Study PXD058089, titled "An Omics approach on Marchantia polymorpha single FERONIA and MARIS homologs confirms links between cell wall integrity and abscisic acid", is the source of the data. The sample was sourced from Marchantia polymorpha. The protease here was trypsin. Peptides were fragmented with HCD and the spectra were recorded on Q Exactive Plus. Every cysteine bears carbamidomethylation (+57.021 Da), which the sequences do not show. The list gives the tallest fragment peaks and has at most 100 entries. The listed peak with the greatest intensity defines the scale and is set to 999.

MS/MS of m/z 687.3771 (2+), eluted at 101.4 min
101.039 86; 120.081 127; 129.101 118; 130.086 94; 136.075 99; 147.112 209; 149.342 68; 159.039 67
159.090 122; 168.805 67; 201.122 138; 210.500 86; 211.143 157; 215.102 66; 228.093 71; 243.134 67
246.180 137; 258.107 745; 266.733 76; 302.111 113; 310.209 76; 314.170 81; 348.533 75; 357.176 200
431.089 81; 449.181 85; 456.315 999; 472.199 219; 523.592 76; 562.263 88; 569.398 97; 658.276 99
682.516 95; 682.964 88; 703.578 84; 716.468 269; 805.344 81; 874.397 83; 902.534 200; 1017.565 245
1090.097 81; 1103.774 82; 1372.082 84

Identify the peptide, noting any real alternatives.
(+43.01)-DVVDWFIPLVK
Estimated probability: 90%

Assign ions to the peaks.
456.315: y4 | 258.107: b2 | 716.468: y6 | 1017.565: y8 | 472.199: b4 | 147.112: y1 | 902.534: y7 | 357.176: b3 | 211.143: IP internal | 246.180: y2 | 120.081: immonium F | 159.090: immonium W | 129.101: y1-H2O | 302.111: DW internal | 658.276: b5 | 569.398: y5 | 130.086: y1-NH3 | 562.263: DWFI internal | 449.181: DWF internal | 805.344: b6 | 314.170: VVD internal | 310.209: PLV internal | 159.039: b1 | 215.102: VD internal

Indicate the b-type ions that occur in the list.
b1, b2, b3, b4, b5 and b6.

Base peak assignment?
m/z 456.315 represents y4, namely the last 4 residues (PLVK), charge 1+.